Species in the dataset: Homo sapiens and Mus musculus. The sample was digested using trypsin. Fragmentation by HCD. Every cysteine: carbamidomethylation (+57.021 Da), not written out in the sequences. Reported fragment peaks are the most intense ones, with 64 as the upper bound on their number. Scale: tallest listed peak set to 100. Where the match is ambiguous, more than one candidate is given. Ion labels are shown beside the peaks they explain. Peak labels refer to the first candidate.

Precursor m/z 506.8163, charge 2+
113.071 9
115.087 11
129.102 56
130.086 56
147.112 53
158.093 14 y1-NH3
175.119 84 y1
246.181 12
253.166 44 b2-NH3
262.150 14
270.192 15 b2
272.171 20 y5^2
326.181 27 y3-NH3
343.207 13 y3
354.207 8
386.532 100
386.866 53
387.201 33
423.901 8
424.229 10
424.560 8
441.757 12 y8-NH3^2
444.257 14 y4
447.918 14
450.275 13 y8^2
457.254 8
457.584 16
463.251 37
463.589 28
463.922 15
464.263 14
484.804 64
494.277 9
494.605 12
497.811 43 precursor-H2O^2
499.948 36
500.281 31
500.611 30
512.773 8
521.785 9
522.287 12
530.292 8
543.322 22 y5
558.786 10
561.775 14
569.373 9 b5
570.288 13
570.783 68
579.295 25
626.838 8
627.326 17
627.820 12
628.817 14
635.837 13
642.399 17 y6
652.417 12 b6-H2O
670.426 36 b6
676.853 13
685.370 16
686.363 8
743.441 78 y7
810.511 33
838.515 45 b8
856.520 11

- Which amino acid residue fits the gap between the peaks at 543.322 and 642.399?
  The match is valine (V): gap 99.077, residue mass 99.068.

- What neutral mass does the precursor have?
  The expression (m/z − 1.00728) × 2 evaluates to 1011.618 Da.

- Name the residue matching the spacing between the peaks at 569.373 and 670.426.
  A residue mass of 101.048, that of threonine (T), matches the observed gap of 101.053.

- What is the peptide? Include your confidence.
    LRTVVTPAR | secure

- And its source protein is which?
  Acyl-protein thioesterase 2 (Lypla2, Q9WTL7, Mus musculus), residues 191 to 199.